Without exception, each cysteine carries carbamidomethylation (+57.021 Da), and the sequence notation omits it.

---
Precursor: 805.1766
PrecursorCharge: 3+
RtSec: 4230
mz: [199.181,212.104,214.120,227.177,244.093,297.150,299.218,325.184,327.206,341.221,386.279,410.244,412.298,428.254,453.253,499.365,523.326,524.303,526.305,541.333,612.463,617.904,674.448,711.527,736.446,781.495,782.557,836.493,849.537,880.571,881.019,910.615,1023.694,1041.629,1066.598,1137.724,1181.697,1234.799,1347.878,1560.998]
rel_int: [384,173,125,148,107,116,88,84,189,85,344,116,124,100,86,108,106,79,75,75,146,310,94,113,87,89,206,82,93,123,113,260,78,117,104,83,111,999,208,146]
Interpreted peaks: 199.18 a2; 212.10 PN internal; 214.12 GGV internal; 227.18 b2; 327.21 LGGV internal; 341.22 b4; 386.28 y3; 499.37 y4; 523.33 b6-H2O; 617.90 y11++; 674.45 y12++; 711.53 y6; 782.56 y7; 836.49 b9-NH3; 910.62 y8; 1023.69 y9; 1234.80 y11; 1347.88 y12; 1561.00 y15
Matches:
- LLGGVTIAQGGVLPNIQAVLLPK(+14.02)K (moderate)
- LLGGVTIAQGGVLPNIQAVLLPKK(+14.02) (very weak)
The site of the modification is ambiguous.
Observed mass: 2412.508 Da

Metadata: Taxonomy: Homo sapiens. The sample: material: kidney biopsy, formalin-fixed paraffin-embedded; clinical group: focal segmental glomerulosclerosis (children). Protein digestion was performed with trypsin. Instrument and fragmentation method: Q Exactive HF, HCD.